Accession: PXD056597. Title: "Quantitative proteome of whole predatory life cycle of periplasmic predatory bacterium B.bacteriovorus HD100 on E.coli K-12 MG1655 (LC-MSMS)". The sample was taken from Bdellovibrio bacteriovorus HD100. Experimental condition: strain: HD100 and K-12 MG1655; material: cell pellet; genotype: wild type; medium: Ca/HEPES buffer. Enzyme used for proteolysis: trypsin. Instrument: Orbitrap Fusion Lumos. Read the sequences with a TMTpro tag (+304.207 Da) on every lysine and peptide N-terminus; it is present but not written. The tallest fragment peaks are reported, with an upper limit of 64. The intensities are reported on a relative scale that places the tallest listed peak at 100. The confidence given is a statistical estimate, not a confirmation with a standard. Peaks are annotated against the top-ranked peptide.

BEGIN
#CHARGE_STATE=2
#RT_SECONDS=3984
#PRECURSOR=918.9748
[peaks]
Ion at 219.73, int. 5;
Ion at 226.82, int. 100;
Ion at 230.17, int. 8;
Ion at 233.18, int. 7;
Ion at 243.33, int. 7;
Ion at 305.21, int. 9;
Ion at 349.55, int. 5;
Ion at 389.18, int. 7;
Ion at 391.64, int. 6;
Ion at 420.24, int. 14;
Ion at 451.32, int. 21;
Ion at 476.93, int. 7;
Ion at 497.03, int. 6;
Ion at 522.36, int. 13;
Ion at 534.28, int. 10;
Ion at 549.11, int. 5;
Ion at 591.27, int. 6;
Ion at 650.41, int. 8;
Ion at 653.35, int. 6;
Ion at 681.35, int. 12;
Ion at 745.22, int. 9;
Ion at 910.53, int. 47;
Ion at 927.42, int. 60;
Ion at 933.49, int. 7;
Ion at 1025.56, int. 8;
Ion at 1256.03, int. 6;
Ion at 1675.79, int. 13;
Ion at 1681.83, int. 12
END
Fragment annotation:
mz,ion
451.32,y1
522.36,y2
650.41,y3
910.53,y5
1025.56,y6
420.24,b1
534.28,b2
681.35,b3
927.42,b5
653.35,a3
389.18,int PYQ
305.21,cleaved tag
Matches: {"DNFMDPYQAK": "confident"}
PTMs: only the fixed ones | Bond coverage: 8 of 9 | Protein: ATP-dependent Clp protease proteolytic subunit (clpP, Q6MH11) | Residues: 186-195 | Measured neutral mass: 1835.935 Da | Residues whose order the peaks leave open: P6-Y7